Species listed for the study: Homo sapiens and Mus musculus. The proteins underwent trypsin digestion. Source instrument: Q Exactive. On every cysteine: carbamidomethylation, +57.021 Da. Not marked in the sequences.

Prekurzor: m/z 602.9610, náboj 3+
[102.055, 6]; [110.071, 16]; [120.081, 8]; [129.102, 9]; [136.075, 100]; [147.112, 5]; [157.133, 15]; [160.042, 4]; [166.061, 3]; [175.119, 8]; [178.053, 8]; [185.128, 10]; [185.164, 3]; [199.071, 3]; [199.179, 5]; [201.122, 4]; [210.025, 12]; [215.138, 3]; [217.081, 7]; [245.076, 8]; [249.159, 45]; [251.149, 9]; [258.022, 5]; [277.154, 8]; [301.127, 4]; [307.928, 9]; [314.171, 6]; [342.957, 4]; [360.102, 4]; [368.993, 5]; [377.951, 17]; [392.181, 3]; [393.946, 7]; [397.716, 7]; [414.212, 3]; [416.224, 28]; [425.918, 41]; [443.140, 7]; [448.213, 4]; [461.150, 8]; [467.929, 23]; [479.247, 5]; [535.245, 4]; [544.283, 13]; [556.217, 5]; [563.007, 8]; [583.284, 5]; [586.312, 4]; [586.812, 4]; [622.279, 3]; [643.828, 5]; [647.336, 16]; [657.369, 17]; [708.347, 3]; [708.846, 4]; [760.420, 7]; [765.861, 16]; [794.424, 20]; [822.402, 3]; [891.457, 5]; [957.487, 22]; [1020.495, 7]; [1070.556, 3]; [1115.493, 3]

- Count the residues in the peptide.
  It has 15 residues.

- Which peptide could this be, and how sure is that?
  YLDEDTIYHLQPSGR
Match probability: 0.99

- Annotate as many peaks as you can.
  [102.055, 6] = Imm-E; [110.071, 16] = Imm-H; [120.081, 8] = none; [129.102, 9] = none; [136.075, 100] = Imm-Y; [147.112, 5] = none; [157.133, 15] = none; [160.042, 4] = none; [166.061, 3] = none; [175.119, 8] = y1; [178.053, 8] = none; [185.128, 10] = none; [185.164, 3] = none; [199.071, 3] = int. DT-H2O; [199.179, 5] = none; [201.122, 4] = none; [210.025, 12] = none; [215.138, 3] = int. TI; [217.081, 7] = int. DT; [245.076, 8] = int. DE; [249.159, 45] = a2; [251.149, 9] = int. HL; [258.022, 5] = none; [277.154, 8] = b2; [301.127, 4] = int. YH; [307.928, 9] = none; [314.171, 6] = none; [342.957, 4] = none; [360.102, 4] = int. DED; [368.993, 5] = none; [377.951, 17] = none; [392.181, 3] = b3; [393.946, 7] = none; [397.716, 7] = y7++; [414.212, 3] = int. IYH; [416.224, 28] = y4; [425.918, 41] = none; [443.140, 7] = none; [448.213, 4] = none; [461.150, 8] = int. DEDT; [467.929, 23] = none; [479.247, 5] = y8++; [535.245, 4] = none; [544.283, 13] = y5; [556.217, 5] = none; [563.007, 8] = none; [583.284, 5] = none; [586.312, 4] = y10++; [586.812, 4] = y10++ isotope; [622.279, 3] = none; [643.828, 5] = y11++; [647.336, 16] = none; [657.369, 17] = y6; [708.347, 3] = y12++; [708.846, 4] = y12++ isotope; [760.420, 7] = none; [765.861, 16] = y13++; [794.424, 20] = y7; [822.402, 3] = y14++; [891.457, 5] = none; [957.487, 22] = y8; [1020.495, 7] = none; [1070.556, 3] = none; [1115.493, 3] = none
Likely also present: AIEMLGGELGSK (2+, m/z 602.82): y1 147.112, b2 185.128, b3 314.171, y7 647.336, y8 760.420, y9 891.457, y10 1020.495